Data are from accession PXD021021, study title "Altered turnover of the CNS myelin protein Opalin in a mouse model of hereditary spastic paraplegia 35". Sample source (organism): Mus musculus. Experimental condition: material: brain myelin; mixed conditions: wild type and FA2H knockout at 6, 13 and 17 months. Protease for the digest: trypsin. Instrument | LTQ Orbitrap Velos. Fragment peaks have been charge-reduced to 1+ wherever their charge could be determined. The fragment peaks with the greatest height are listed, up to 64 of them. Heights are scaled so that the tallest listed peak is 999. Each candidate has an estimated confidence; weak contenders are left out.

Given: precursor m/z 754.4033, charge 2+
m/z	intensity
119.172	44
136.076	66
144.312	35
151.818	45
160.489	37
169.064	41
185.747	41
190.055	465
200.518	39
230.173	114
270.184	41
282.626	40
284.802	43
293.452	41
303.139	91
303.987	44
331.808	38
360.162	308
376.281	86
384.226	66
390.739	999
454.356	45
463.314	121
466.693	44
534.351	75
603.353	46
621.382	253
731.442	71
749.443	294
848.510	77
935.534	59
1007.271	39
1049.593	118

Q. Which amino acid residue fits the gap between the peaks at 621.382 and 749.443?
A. Gap: 128.061 | Match: glutamine (Q) | Residue mass: 128.059

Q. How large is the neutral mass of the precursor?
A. It comes to 1506.792 Da, via (m/z − 1.00728) × 2.

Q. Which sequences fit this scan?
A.
  (+42.01)-M(+15.99)IGVNSVQSASK(+229.16) [very strong, 99%]

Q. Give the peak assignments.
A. y1 376.281, y2 463.314, y3 534.351, y4 621.382, y5 749.443, y6 848.510, y7 935.534, y8 1049.593, y10++ 603.353, b1 190.055, b2 303.139, b3 360.162, y5-H2O 731.442, internal IGV 270.184, internal IGVN 384.226, tag ion 230.173

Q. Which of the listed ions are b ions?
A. b1, b2 and b3.

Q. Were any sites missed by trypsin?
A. There are none.

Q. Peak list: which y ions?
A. y1, y2, y3, y4, y5, y6, y7, y8 and y10.

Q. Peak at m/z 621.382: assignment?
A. m/z 621.382 is identified as y4, representing the last 4 residues (SASK), charge 1+.